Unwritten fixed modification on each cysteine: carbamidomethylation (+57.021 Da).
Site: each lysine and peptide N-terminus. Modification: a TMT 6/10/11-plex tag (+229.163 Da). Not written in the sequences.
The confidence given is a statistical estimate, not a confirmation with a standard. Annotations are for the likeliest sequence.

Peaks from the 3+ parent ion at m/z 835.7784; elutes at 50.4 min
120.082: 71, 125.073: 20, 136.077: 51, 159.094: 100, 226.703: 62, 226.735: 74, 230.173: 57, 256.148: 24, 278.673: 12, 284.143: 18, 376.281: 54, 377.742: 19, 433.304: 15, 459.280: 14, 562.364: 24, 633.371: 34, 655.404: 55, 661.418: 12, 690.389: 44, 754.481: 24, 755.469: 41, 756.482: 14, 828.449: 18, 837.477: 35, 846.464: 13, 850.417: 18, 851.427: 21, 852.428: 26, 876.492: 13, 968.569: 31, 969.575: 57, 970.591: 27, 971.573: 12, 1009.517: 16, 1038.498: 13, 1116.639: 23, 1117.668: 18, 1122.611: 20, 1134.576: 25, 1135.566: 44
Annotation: 376.28 [y1 +K]; 633.37 [y3 +PC]; 690.39 [y4 +G]; 850.42 [y5 +C]; 459.28 [b3 +ATG]; 655.40 [b5 +PV]; 754.48 [b6 +V]; 968.57 [b8 +VD]; 120.08 [imm(F)]; 159.09 [imm(W)]; 230.17 [tag ion]
Best candidate: ATGPVVVDFWAPWCGPCK (very likely, 90%)
Calculated mass: 2504.2750 Da | Mass error: +15.3 ppm | Observed mass: 2504.313 Da

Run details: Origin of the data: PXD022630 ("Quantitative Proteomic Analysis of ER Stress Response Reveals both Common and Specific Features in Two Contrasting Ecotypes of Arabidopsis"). Sample organism: Arabidopsis thaliana. Sample details: material: whole seedlings. Peptides were generated by digestion with trypsin. How were the spectra acquired? On Q Exactive, using HCD.